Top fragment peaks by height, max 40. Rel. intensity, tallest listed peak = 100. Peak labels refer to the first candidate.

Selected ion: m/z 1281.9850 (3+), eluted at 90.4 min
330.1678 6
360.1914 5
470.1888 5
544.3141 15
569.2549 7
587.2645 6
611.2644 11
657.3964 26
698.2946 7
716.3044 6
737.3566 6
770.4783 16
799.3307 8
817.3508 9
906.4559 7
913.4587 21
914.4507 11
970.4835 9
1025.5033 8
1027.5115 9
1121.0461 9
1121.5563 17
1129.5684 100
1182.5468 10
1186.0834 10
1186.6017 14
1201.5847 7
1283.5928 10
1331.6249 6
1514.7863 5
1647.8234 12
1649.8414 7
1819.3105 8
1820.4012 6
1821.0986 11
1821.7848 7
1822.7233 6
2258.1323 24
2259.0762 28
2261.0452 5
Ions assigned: 1025.5033 -> y8, 1647.8234 -> y14, 2258.1323 -> y20, 1129.5684 -> y20(2+), 1186.0834 -> y21(2+) +L, 330.1678 -> b3 +TVE, 587.2645 -> b6 +EGA, 716.3044 -> b7 +E, 817.3508 -> b8 +T, 1649.8414 -> b31(2+), 1820.4012 -> b34(2+) +VQN, 1121.0461 -> y20-NH3(2+), 569.2549 -> b6-H2O, 698.2946 -> b7-H2O, 799.3307 -> b8-H2O, 360.1914 -> internal PVY, 611.2644 -> internal PPDATE, 657.3964 -> internal PVYLAL, 1121.5563 -> y20-NH3(2+) isotope
Plausible peptides:
- TVEEGAETPVYLALLPPDATEPQGQLVHDKVVQNW | 90%
Molecular formula: C173H267N43O56
Theoretical neutral mass: 3842.9367 Da
Share of listed intensity explained: 57%
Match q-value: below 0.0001
Measured neutral mass: 3842.933 Da

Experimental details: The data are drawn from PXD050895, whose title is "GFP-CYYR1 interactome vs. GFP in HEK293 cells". Species: Homo sapiens. For digestion, trypsin was used. Instrument: Q Exactive HF-X (fragmentation by HCD).